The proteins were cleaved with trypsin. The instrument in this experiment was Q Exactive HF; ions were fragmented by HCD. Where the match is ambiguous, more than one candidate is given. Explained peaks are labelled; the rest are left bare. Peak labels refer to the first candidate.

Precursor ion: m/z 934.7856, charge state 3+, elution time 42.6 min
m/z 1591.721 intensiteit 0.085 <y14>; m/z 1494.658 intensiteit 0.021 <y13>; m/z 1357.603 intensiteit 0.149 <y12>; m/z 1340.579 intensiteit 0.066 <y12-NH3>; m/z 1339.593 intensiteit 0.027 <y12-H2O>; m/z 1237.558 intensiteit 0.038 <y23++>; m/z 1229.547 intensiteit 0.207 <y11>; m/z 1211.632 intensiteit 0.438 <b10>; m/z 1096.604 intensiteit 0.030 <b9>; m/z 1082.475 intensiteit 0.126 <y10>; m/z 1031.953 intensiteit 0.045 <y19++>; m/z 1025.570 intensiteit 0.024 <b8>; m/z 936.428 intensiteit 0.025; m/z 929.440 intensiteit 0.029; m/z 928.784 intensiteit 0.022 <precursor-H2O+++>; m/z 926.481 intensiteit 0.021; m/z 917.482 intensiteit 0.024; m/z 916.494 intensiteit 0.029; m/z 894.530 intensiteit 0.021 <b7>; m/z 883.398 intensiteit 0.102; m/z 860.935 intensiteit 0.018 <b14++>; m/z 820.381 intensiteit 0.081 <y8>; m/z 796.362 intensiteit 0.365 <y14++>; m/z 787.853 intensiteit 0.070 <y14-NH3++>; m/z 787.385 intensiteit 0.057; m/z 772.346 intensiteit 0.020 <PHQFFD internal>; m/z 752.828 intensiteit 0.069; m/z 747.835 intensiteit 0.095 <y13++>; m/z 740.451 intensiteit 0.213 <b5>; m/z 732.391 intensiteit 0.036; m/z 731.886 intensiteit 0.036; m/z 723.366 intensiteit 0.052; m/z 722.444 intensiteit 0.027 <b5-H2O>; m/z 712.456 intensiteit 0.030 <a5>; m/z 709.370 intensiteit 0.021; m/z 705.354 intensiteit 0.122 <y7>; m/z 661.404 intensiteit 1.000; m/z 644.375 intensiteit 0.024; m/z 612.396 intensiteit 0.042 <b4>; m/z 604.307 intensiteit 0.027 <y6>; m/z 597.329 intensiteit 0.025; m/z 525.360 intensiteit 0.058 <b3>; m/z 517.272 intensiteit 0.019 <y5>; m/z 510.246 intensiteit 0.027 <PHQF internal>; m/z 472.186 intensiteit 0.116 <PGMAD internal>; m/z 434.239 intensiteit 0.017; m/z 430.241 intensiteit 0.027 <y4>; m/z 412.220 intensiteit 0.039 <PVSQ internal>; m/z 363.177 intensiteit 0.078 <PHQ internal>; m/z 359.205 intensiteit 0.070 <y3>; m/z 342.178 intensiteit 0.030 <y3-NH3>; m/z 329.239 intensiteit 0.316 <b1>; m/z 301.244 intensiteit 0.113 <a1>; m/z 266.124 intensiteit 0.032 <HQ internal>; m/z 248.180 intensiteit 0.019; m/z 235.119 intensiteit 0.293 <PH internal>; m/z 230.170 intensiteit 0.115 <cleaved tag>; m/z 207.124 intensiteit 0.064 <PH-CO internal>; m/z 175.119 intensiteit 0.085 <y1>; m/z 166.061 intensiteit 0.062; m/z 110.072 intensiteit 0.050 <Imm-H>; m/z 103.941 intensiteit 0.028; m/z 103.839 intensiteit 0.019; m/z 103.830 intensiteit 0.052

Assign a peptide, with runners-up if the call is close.
1. [+229.1629]-VPVSQPGMADPHQFFDDTSSAPSR - very high, 99%

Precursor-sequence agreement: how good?
The computed m/z is 934.7833; the error is therefore +2.4 ppm.

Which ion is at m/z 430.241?
m/z 430.241 is identified as y4, representing the last 4 residues (APSR), charge 1+.

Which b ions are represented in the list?
b1, b3, b4, b5, b7, b8, b9, b10 and b14.